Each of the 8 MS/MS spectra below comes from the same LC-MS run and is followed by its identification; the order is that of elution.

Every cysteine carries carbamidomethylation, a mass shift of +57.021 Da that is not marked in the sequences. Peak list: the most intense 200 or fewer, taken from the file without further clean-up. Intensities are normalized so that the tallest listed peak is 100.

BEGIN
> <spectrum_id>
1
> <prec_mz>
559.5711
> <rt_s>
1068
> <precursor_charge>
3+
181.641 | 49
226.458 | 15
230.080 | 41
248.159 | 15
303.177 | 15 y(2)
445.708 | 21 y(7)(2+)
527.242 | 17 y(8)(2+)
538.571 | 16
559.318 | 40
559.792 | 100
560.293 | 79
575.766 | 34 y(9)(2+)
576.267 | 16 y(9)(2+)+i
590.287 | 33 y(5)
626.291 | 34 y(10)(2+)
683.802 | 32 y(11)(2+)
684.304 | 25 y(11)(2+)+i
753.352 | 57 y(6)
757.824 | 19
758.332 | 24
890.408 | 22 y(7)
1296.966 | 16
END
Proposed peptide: YM(+15.99)DTPYHYASEQR
Match probability: 0.99
Elemental formula: C73H101N19O25S

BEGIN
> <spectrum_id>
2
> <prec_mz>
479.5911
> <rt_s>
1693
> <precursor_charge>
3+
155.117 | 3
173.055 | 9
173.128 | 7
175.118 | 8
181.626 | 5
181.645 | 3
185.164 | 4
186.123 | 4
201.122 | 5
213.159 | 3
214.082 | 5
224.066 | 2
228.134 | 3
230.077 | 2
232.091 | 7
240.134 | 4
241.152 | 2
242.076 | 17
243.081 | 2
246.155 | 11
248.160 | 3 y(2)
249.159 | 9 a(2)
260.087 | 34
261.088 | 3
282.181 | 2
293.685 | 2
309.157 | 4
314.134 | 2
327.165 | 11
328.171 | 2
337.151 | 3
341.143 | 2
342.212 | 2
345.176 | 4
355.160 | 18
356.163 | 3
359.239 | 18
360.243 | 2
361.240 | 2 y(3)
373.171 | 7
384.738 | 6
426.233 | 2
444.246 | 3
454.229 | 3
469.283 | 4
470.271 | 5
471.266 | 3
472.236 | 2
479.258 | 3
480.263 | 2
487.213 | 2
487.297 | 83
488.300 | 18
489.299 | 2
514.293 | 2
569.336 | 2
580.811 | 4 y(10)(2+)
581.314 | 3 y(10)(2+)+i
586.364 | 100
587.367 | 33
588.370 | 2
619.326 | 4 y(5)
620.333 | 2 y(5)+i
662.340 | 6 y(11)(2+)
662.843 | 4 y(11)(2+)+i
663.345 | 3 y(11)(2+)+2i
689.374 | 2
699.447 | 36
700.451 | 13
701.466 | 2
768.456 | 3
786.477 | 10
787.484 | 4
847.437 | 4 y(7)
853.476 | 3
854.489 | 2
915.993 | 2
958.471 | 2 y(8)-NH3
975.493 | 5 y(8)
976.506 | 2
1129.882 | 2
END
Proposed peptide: LYGKQDIEELTK
Match probability: 0.90
Elemental formula: C64H105N15O22
Probably mixed in: DGSLVQIAR (2+), giving b(2) at 173.055; y(1) at 175.118; y(2) at 246.155; b(3) at 260.087; y(3) at 359.239; b(4) at 373.171; b(5) at 472.236; y(4) at 487.297; y(5) at 586.364; y(6) at 699.447; y(7) at 786.477

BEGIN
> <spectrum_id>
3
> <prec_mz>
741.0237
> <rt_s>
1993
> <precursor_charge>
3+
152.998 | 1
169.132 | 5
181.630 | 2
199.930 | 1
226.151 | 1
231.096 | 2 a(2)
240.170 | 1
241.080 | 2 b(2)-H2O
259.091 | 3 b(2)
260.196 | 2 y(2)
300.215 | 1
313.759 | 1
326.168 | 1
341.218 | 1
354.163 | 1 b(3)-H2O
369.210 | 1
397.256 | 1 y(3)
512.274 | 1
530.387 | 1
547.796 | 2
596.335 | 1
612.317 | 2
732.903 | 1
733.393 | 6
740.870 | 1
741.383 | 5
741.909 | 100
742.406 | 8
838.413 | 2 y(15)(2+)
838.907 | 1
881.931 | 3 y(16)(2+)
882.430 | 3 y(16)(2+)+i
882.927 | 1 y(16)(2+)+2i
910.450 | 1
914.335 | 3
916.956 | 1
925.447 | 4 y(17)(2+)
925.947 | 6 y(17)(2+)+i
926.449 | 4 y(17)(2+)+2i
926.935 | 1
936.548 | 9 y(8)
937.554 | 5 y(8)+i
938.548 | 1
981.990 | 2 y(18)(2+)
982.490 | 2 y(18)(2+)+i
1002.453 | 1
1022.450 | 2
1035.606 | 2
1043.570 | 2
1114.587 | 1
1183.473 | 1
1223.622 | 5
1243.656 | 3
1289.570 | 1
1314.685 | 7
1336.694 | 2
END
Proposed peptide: EEISSSDDDAHVPVTEIHLK
Match probability: 0.90
Elemental formula: C94H149N25O37

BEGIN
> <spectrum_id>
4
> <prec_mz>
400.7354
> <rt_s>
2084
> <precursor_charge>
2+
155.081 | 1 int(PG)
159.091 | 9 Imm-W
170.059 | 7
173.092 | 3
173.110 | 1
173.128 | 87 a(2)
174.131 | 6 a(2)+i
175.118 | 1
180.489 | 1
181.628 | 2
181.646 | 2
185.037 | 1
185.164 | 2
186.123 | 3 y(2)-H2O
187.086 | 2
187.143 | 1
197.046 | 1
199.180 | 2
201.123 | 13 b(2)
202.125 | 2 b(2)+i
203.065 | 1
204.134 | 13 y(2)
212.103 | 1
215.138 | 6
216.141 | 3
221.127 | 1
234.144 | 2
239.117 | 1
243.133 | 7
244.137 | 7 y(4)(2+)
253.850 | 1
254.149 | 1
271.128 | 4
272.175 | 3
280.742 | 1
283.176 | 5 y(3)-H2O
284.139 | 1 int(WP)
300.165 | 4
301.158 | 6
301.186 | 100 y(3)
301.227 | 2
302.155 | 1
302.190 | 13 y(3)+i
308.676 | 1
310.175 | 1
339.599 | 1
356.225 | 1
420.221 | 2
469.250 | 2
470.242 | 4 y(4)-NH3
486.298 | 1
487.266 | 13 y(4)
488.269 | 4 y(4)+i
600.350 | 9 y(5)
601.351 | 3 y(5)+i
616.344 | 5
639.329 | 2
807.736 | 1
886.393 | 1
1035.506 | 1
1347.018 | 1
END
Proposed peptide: SILWPGK
Match probability: 0.95
Elemental formula: C39H61N9O9

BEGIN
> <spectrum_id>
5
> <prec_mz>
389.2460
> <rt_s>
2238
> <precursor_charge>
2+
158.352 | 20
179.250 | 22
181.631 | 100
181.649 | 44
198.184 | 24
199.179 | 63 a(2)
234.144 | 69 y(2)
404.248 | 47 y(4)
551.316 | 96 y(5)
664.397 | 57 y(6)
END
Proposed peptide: ILFGLSK
Match probability: 0.85
Also possible: LLFGLSK [0.10]
The sequence fits with Ile and with Leu.
Elemental formula: C38H64N8O9

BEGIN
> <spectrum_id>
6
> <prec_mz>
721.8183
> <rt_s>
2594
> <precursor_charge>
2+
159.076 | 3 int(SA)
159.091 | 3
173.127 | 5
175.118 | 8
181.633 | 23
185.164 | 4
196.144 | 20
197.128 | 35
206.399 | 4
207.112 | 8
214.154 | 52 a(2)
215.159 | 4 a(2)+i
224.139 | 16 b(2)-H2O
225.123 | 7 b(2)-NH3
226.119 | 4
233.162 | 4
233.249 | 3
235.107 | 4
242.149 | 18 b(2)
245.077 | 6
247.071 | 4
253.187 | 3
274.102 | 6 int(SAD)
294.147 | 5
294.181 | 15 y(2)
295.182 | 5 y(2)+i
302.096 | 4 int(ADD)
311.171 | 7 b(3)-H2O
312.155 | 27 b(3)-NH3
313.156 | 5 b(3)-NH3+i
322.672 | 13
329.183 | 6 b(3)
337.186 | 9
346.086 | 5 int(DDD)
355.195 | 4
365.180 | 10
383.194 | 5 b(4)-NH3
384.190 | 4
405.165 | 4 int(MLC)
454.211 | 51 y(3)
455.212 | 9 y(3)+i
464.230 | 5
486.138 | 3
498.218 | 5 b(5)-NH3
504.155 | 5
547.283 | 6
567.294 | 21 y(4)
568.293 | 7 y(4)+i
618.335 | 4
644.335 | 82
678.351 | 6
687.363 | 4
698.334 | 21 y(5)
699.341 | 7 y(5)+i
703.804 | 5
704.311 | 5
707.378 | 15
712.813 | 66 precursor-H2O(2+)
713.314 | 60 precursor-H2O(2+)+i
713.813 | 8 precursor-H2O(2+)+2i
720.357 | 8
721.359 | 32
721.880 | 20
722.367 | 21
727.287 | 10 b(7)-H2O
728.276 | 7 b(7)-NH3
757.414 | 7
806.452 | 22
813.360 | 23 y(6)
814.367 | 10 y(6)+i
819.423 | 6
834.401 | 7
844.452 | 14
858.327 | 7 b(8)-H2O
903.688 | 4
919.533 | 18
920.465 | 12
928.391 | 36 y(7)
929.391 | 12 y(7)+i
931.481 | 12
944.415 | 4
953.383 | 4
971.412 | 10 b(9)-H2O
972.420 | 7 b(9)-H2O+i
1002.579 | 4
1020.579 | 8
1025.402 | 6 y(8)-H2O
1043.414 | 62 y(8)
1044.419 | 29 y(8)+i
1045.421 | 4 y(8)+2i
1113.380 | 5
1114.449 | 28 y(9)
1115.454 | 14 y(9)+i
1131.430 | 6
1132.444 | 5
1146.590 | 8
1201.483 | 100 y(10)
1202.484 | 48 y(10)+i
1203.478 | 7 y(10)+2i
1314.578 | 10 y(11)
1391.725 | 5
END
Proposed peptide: QLSADDDMLCFK
Match probability: 0.99
Elemental formula: C60H95N15O22S2
Probably mixed in: ATLAHNVVLTGGTSSIPGLSDR (3+), giving y(1) at 175.118; y(5) at 547.283; y(6) at 644.335; b(7) at 707.378; y(7) at 757.414; b(8) at 806.452; y(8) at 844.452; b(9) at 919.533; y(9) at 931.481; b(10) at 1020.579

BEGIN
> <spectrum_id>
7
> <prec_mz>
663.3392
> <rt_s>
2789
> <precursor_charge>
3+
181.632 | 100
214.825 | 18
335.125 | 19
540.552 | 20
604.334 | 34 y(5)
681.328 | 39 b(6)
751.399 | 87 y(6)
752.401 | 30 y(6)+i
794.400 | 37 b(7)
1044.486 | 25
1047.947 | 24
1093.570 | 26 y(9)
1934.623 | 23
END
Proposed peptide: ITHNTNITDNLFQELSK
Match probability: 0.90
Elemental formula: C86H138N24O30

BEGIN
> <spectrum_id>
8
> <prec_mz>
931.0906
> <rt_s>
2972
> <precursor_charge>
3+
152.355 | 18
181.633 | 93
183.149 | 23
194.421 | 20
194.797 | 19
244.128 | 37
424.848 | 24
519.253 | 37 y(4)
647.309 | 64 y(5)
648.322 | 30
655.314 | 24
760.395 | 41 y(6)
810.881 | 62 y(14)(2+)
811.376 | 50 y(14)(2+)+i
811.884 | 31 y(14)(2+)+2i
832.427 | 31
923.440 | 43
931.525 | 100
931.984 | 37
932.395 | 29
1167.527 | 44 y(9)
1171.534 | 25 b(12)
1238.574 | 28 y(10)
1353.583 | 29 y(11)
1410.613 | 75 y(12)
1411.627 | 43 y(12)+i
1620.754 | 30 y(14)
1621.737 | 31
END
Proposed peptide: NDIANSTTDAPAPIGDADEYIQNETR
Match probability: 0.90
Elemental formula: C115H179N33O48

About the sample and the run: Sample source (organism): Saccharomyces cerevisiae. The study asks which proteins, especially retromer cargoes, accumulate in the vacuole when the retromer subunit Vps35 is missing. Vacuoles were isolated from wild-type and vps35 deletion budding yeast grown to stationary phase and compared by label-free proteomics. Recorded for this sample: strain: BY4741; material: isolated vacuoles; genotype: vps35 deletion; time: stationary phase. Digestion of the proteins employed trypsin. Spectra were recorded on Orbitrap Eclipse using HCD fragmentation.